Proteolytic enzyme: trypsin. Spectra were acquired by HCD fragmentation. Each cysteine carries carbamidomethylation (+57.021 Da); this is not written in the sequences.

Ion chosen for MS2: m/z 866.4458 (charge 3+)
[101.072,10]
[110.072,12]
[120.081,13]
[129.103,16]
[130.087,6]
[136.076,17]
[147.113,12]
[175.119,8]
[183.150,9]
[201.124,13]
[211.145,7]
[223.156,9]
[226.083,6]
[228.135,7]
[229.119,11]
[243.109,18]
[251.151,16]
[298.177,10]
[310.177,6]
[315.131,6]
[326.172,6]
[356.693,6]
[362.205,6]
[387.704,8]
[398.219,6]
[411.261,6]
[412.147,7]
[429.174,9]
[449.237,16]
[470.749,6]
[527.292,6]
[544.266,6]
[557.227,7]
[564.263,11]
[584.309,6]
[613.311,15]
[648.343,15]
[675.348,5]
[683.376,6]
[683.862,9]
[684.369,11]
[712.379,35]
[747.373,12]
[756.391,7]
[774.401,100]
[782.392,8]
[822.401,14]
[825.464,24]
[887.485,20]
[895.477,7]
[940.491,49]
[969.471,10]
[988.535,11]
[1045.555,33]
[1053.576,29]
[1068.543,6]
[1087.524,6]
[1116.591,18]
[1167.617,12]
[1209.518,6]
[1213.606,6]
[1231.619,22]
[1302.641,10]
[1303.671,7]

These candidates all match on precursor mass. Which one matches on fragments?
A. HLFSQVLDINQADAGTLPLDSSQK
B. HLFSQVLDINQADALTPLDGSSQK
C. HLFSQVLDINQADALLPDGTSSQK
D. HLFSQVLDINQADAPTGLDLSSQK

A

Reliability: 99%
Peak identities: 101.072 immonium Q | 110.072 immonium H | 120.081 immonium F | 129.103 y1-H2O | 130.087 y1-NH3 | 147.113 y1 | 183.150 int LP-CO | 201.124 int LD-CO | 211.145 int LP | 223.156 a2 | 228.135 int QV | 229.119 int LD | 243.109 int NQ | 251.151 b2 | 315.131 int QAD | 326.172 int PLD | 356.693 b6++ | 362.205 y3 | 387.704 y7++ | 398.219 b3 | 429.174 int NQAD | 449.237 y4 | 470.749 b8++ | 527.292 b9++ | 564.263 y5 | 584.309 b10++ | 613.311 b5 | 648.343 b11++ | 675.348 b12-NH3++ | 683.862 b12++ | 684.369 b12++ iso1 | 712.379 b6 | 756.391 y7-H2O | 774.401 y7 | 825.464 b7 | 887.485 y8 | 940.491 b8 | 988.535 y9 | 1045.555 y10 | 1053.576 b9 | 1116.591 y11 | 1167.617 b10 | 1213.606 y12-H2O | 1231.619 y12